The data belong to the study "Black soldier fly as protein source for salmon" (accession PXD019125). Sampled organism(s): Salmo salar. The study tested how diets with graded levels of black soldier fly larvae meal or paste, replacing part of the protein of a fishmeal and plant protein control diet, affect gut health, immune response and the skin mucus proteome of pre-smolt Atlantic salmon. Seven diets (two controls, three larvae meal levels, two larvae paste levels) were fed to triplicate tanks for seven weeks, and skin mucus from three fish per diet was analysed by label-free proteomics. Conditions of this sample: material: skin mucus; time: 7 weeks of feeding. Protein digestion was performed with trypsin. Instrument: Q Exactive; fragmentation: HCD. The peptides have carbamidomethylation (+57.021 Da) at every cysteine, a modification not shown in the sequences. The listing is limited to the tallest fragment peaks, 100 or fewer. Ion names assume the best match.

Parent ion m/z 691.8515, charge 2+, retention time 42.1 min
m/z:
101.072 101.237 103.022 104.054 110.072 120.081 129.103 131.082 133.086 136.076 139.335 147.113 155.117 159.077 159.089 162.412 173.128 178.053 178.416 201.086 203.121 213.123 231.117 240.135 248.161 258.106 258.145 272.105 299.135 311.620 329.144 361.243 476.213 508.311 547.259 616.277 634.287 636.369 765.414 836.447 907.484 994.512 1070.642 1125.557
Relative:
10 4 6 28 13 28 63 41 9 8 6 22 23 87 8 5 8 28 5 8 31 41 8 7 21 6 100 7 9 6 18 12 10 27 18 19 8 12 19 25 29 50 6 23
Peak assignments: y1 +K = 147.113, y2 +T = 248.161, y3 +I = 361.243, y4 +F = 508.311, y5 +Q = 636.369, y6 +E = 765.414, y7 +A = 836.447, y8 +A = 907.484, y9 +S = 994.512, y10 +M = 1125.557, b2 +SA = 159.077, b3 +V = 258.145, b5 +MS = 476.213, b6 +A = 547.259, y1-18 = 129.103, b3-18 = 240.135, a2 = 131.082, int. AE = 201.086, int. VM-28 = 203.121, int. VM = 231.117, int. EQ = 258.106, int. AEQ = 329.144, imm(Q) = 101.072, imm(M) = 104.054, imm(F) = 120.081
What it could be: {"SAVMSAAEQFITK": 0.99}
Modified residues: none; Chemical formula: C60H99N15O20S; Monoisotopic mass: 1381.6912 Da; Error: -2.0 ppm; Intensity explained: 76%; Bond coverage: 11 of 12; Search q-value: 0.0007; Protein's organism: Salmo salar; Neutral mass: 1381.688 Da